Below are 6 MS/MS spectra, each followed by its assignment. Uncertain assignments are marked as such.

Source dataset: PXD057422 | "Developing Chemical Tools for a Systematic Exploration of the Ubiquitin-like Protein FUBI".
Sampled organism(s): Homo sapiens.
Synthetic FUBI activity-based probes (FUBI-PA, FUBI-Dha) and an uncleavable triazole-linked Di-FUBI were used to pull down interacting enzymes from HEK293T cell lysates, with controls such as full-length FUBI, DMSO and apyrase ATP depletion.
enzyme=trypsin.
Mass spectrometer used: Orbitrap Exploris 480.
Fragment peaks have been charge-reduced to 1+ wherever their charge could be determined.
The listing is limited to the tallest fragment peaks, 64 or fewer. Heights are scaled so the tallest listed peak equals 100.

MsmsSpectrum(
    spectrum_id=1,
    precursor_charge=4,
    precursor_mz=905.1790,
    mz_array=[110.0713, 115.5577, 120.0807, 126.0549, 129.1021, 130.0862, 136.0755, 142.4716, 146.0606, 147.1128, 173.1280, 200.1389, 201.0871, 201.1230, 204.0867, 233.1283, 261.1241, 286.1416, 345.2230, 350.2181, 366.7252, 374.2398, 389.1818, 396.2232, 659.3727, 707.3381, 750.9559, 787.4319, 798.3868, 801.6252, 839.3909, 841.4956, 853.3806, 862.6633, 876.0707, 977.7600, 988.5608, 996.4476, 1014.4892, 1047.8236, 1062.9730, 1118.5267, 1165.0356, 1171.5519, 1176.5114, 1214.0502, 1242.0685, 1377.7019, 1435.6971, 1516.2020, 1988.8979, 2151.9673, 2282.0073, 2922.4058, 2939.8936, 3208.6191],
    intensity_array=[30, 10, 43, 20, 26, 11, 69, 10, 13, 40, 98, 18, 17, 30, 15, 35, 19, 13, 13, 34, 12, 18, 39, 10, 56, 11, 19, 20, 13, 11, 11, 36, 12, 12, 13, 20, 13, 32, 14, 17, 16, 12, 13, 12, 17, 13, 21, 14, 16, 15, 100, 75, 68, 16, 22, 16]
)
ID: VLHLNDIC[+57.0215]TIDHPEDSEYEAEM[+15.9949]SLQGEVNIK selected as M+3
P(correct): 85%
Modifications: carbamidomethylation on C8 and oxidation on M22
Chemical formula: C153H240N40O57S2
Cleavages seen: 7 of 30
Peak assignments: 147.1128 [y1]; 374.2398 [y3]; 659.3727 [y6]; 787.4319 [y7]; 350.2181 [b3]; 1988.8979 [b17]; 2151.9673 [b18]; 129.1021 [y1-H2O]; 130.0862 [y1-NH3]; 286.1416 [int GEV]; 110.0713 [imm H]; 136.0755 [imm Y]

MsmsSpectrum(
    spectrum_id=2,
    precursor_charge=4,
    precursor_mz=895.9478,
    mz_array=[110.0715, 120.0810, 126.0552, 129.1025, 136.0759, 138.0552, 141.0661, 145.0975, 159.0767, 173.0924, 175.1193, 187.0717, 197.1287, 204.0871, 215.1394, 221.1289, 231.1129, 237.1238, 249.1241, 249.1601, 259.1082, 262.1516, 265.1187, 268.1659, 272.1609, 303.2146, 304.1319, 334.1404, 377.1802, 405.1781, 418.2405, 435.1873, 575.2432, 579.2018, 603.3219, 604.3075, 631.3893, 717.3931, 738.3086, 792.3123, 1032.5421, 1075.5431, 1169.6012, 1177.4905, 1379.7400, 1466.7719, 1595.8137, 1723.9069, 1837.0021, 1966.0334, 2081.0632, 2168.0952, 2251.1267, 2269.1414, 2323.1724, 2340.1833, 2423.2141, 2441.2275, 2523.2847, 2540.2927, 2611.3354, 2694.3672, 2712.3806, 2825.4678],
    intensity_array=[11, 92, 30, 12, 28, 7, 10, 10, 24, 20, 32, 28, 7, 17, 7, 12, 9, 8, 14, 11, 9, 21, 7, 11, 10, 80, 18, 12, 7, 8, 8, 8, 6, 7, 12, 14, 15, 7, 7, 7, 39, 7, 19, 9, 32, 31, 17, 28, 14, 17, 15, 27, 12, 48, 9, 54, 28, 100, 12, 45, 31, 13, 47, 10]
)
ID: GEFTGTYITAVTATSN[+0.9840]EIKESPLHGTQNTIN[+0.9840]KR
P(correct): 75%
Next best: GEFTGTYITAVTATSN[+0.9840]EIKESPLHGTQN[+0.9840]TINKR, probability 15%; GEFTGTYITAVTATSN[+0.9840]EIKESPLHGTQ[+0.9840]NTINKR, probability 5%
The doubt is over which residue is modified.
Peak assignments, assuming the first: 175.1193 [y1]; 303.2146 [y2]; 418.2405 [y3]; 1032.5421 [y9]; 1169.6012 [y10]; 1379.7400 [y12]; 1466.7719 [y13]; 1595.8137 [y14]; 1723.9069 [y15]; 1837.0021 [y16]; 1966.0334 [y17]; 2081.0632 [y18]; 2168.0952 [y19]; 2269.1414 [y20]; 2340.1833 [y21]; 2441.2275 [y22]; 2540.2927 [y23]; 2611.3354 [y24]; 2712.3806 [y25]; 2825.4678 [y26]; 187.0717 [b2]; 334.1404 [b3]; 435.1873 [b4]; 1075.5431 [y19-H2O++]; 2251.1267 [y20-H2O]; 2323.1724 [y21-NH3]; 2423.2141 [y22-H2O]; 2523.2847 [y23-NH3]; 2694.3672 [y25-H2O]; 575.2432 [b6-H2O]; 738.3086 [b7-H2O]; 159.0767 [a2]; 145.0975 [int TA-CO]; 173.0924 [int TA]; 197.1287 [int IT-H2O]; 215.1394 [int IT]; 221.1289 [int FT-CO]; 231.1129 [int FT-H2O]; 237.1238 [int TY-CO]; 249.1241 [int FT]; 265.1187 [int TY]; 272.1609 [int TAV]; 110.0715 [imm H]; 120.0810 [imm F]; 136.0759 [imm Y]

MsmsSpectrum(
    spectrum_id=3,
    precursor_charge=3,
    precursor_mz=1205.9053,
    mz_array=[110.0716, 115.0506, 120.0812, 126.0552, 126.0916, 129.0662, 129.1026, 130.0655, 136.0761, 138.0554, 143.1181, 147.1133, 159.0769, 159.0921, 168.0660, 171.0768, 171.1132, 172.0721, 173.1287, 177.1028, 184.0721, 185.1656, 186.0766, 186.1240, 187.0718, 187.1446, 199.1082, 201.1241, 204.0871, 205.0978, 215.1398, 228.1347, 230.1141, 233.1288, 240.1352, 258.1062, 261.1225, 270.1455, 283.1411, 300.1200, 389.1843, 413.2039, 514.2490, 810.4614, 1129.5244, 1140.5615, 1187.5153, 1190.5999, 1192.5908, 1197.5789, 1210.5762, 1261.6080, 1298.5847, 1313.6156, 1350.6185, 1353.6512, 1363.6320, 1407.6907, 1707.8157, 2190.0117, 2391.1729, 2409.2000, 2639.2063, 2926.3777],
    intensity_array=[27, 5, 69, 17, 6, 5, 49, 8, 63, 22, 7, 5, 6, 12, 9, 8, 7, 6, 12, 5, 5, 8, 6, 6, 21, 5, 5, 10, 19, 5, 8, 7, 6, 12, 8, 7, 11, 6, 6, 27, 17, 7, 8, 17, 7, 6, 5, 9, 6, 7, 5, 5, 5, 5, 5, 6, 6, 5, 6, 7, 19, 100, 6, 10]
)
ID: AGVQIAIMTFKDYFYC[+57.0215]WNTFVENHERTFK
P(correct): 25%
Next best: KDTFVLESVDSADEQFQNTNAETLSTNC[+57.0215]IPIK selected as M+1, probability 10%; KDTFVLESVDSADEQFQN[+0.9840]TNAETLSTNC[+57.0215]IPIK, probability 5%; KDTFVLESVDSADEQFQNTN[+0.9840]AETLSTNC[+57.0215]IPIK, probability 5%
Peak assignments, assuming the first: 147.1133 [y1]; 1707.8157 [y13]; 129.0662 [b2]; 228.1347 [b3]; 129.1026 [y1-H2O]; 110.0716 [imm H]; 120.0812 [imm F]; 136.0761 [imm Y]; 159.0921 [imm W]

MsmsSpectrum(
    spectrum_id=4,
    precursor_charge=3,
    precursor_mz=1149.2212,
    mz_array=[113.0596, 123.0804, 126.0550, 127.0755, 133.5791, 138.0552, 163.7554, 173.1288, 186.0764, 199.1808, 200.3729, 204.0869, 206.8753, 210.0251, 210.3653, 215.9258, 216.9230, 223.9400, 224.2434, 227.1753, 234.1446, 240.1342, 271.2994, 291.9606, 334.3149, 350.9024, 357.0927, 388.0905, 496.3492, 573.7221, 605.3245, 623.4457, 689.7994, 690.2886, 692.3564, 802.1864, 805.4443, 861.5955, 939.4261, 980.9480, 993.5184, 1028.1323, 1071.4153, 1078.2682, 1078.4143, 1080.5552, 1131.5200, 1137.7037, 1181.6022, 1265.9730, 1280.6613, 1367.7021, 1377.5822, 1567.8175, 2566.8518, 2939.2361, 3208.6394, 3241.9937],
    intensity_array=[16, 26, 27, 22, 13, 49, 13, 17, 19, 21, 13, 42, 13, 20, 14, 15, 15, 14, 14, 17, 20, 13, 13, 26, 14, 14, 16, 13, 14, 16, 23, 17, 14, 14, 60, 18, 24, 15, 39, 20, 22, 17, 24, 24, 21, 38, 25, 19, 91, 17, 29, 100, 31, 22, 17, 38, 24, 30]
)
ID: LLEGEEC[+57.0215]RMSGDLSSNVTVSVTSSTISSNVASK selected as M+1
P(correct): 90%
Modifications: carbamidomethylation on C7
Chemical formula: C139H238N40O57S2
Cleavages seen: 12 of 32
Peak assignments: 234.1446 [y2]; 605.3245 [y6]; 692.3564 [y7]; 805.4443 [y8]; 993.5184 [y10]; 1080.5552 [y11]; 1181.6022 [y12]; 1280.6613 [y13]; 1367.7021 [y14]; 1567.8175 [y16]; 227.1753 [b2]; 1377.5822 [b12]; 939.4261 [b17++]; 980.9480 [b18-H2O++]; 199.1808 [a2]

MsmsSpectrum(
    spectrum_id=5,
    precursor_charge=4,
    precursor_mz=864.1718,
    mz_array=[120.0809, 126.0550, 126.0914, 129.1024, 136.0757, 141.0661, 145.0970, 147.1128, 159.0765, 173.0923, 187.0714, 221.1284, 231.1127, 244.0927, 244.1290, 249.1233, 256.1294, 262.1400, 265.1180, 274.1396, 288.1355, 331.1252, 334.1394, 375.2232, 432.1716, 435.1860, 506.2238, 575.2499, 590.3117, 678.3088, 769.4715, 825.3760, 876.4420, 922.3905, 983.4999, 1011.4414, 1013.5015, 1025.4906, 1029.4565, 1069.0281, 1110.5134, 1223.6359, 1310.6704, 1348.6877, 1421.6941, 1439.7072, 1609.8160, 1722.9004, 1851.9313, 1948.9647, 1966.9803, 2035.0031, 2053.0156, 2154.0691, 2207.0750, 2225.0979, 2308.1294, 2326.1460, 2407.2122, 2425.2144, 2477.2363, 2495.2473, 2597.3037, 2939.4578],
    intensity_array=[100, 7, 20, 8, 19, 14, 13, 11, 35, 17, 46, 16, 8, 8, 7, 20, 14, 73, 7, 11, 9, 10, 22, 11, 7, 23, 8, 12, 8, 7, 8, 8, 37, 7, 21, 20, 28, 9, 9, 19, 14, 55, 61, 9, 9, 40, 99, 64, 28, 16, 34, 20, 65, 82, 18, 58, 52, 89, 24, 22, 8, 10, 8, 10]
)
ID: no peptide assigned

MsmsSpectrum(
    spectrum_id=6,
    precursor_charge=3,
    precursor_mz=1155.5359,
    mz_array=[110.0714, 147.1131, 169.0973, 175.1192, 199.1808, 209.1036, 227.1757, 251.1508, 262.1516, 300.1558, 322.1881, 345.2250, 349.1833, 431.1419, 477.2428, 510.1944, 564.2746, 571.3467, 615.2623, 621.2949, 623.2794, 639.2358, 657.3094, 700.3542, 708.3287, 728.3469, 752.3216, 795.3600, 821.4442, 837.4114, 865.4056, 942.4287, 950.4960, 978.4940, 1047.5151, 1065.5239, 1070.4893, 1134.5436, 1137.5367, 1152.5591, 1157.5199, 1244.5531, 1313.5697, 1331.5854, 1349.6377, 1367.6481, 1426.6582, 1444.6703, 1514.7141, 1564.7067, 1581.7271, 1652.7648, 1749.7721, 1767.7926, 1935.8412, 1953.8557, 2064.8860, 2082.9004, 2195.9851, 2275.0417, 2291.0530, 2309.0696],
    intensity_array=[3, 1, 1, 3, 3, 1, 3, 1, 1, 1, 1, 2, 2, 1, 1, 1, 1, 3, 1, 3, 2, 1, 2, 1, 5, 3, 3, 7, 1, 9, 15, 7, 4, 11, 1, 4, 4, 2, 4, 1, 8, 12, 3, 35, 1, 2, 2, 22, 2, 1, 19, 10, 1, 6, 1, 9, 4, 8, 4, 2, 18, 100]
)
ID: GAPGDRGEPGPPGPAGFAGPPGADGQPGAKGEPGDAGAK[+42.0106] selected as M+1
P(correct): 45%
Next best: NHDHKMEKLGLGLDDESNNQQAAATQSPGDSR selected as M+1, probability 15%; GAPGDRGEPGPPGPAGFAGPPGADGQ[+0.9840]PGAK[+42.0106]GEPGDAGAK, probability 10%
Peak assignments, assuming the first: 657.3094 [y7]; 1047.5151 [y23++]; 1070.4893 [b25++]; 1134.5436 [b26++]; 300.1558 [y3-NH3]; 477.2428 [y10-H2O++]; 564.2746 [b13-H2O++]